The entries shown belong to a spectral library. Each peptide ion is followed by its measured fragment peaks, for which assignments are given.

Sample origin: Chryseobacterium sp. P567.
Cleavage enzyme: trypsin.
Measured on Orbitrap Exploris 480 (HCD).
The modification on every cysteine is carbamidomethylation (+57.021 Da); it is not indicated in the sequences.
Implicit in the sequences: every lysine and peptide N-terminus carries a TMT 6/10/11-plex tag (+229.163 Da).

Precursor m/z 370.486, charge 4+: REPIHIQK
110.071 (77%)(imm(H)) 120.081 (2%) 133.086 (26%) 136.076 (3%) 143.118 (1%) 153.065 (2%) 156.077 (1%) 157.125 (3%) 166.061 (2%) 171.076 (3%)
173.149 (1%) 175.015 (2%) 177.112 (6%) 183.113 (2%) 193.639 (6%)(b1++) 199.071 (18%) 202.078 (10%) 223.155 (3%)(int(IH-CO)) 230.170 (30%)(whole tag) 240.134 (2%)
242.150 (2%)(int(IQ)) 243.666 (5%) 244.162 (11%) 244.661 (2%) 248.180 (1%) 251.150 (3%)(int(IH)) 252.671 (3%)(y2++) 257.681 (1%) 258.160 (7%)(b2++) 273.212 (3%)
278.843 (9%) 279.145 (1%) 288.175 (9%)(b5+++) 301.207 (8%) 306.191 (1%) 306.687 (4%)(b3++) 309.212 (2%)(y3++) 313.243 (2%) 316.537 (4%) 330.270 (2%)
331.255 (1%) 331.545 (3%) 344.249 (3%) 348.204 (2%)(int(PIH)) 349.231 (46%) 355.232 (1%) 358.229 (1%) 362.737 (4%) 363.229 (25%)(b4++) 366.228 (3%)(precursor-NH3++++)
366.480 (1%)(precursor-NH3++++ 13C) 367.229 (3%) 372.244 (11%) 374.559 (2%) 375.272 (2%) 376.276 (56%)(y1) 377.742 (3%)(y4++) 386.269 (3%)(b1) 401.275 (3%) 402.219 (2%)
409.247 (4%) 409.764 (6%) 417.260 (5%) 417.761 (67%) 423.246 (3%)(b5-NH3++) 428.262 (2%) 429.266 (84%) 431.260 (4%) 431.758 (100%)(b5++) 433.296 (3%)
436.598 (1%) 441.604 (2%) 441.940 (3%) 474.302 (4%) 480.314 (2%) 482.810 (1%)(y6++) 486.326 (5%)(y2-H2O) 487.307 (33%)(y2-NH3) 488.304 (10%)(b6++) 498.286 (3%)(b2-NH3)
503.330 (2%) 504.334 (54%)(y2) 513.249 (1%) 514.355 (10%) 515.310 (4%)(b2) 542.349 (9%) 552.329 (2%)(b7++) 552.827 (2%)(b7++ 13C) 561.337 (2%) 595.339 (1%)(b3-NH3)
598.340 (2%) 610.368 (2%) 611.371 (52%) 617.418 (9%)(y3) 679.398 (1%) 680.425 (2%) 697.455 (12%)(a4) 708.427 (6%)(b4-NH3) 725.450 (18%)(b4) 862.510 (3%)(b5)
Match confidence: near certain, 99%

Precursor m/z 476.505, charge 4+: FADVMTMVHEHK
110.071 (22%)(imm(H)) 157.097 (4%) 160.079 (3%) 166.061 (2%) 202.078 (13%) 203.121 (2%) 205.100 (8%)(int(MT-CO)) 209.140 (2%)(int(VH-CO)) 215.085 (3%)(int(MT-H2O)) 220.108 (1%)
221.103 (1%) 230.170 (12%)(whole tag) 233.095 (8%)(int(MT)) 237.134 (6%)(int(VH)) 239.114 (3%)(int(HE-CO)) 249.098 (2%)(int(HE-H2O)) 257.171 (2%)(y2++) 267.109 (9%)(int(HE)) 312.687 (3%)(y3-H2O++) 321.692 (2%)(y3++)
346.125 (3%)(int(MTM-H2O)) 349.243 (2%)(a1) 364.136 (1%)(int(MTM)) 366.177 (3%)(int(VHE)) 368.175 (2%)(int(MVH)) 372.212 (2%) 376.276 (19%)(y1) 377.239 (7%)(b1) 386.156 (2%) 390.222 (28%)(y4++)
420.281 (2%)(a2) 430.751 (1%)(y5-H2O++) 439.756 (12%)(y5++) 441.228 (2%) 448.276 (11%)(b2) 465.302 (1%) 469.222 (4%)(int(TMVH)) 491.318 (2%) 497.218 (1%)(int(MVHE)) 505.276 (10%)(y6++)
513.334 (35%)(y2) 546.795 (3%)(y7-H2O++) 555.800 (24%)(y7++) 560.792 (2%) 562.301 (2%) 563.302 (100%)(b3) 598.266 (4%) 600.265 (1%) 612.316 (3%)(y8-H2O++) 621.320 (8%)(y8++)
624.367 (4%)(y3-H2O) 634.376 (4%)(a4) 642.377 (22%)(y3) 662.371 (33%)(b4) 779.435 (12%)(y4) 793.409 (4%)(b5) 878.504 (2%)(y5)
Match confidence: near certain, 99%